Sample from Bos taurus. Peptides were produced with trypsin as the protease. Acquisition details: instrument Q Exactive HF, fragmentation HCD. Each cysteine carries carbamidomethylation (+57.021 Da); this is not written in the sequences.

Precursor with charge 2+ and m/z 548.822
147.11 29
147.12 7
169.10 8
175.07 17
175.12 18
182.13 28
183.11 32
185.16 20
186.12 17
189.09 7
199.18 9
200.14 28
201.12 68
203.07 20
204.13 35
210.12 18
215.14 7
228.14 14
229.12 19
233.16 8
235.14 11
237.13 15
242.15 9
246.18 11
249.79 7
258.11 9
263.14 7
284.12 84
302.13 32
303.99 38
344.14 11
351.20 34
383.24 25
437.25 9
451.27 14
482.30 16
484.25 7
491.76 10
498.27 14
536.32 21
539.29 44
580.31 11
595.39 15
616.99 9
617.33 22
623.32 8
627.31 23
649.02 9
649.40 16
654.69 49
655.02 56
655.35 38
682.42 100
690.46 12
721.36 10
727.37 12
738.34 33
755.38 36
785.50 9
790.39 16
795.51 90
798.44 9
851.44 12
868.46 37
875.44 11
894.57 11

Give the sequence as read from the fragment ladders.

The 2+ precursor ion, m/z 548.822, has neutral mass 1095.629 Da.

Reading from the C-terminal end, the y series starts at water plus a proton (19.018):
y1 147.11: +128.09 = K
y2 246.18: +99.07 = V
y3 383.24: +137.06 = H
y4 482.30: +99.06 = V
y5 595.39: +113.09 = L/I
y6 682.42: +87.03 = S
y7 795.51: +113.09 = L/I
y8 894.57: +99.06 = V
Final y -> MH+: 202.07 = a gap that may be A + M, or D + S (this step gives no order)

b series from the N-terminal end, starting value H+ (1.007):
b2 203.07: +202.06 = a gap that may be A + M, or D + S (this step gives no order)
b3 302.13: +99.06 = V

Reading, N- to C-terminus: [202.06]VLSLVHVK (unresolved stretches are given as masses). I and L are not distinguished.

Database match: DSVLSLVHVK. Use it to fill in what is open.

202.06 = DS (calculated 202.059)
Its calculated mass is 1095.629 Da, and the precursor gives 1095.629.

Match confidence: 0.99
Labelled peaks: 682.42 is y6, 795.51 is y7, 284.12 is b3-H2O, 302.13 is b3, 147.11 is y1, 383.24 is y3, 203.07 is b2, 175.07 is a2, 482.30 is y4, 595.39 is y5, 894.57 is y8, 246.18 is y2, 437.25 is int SLVH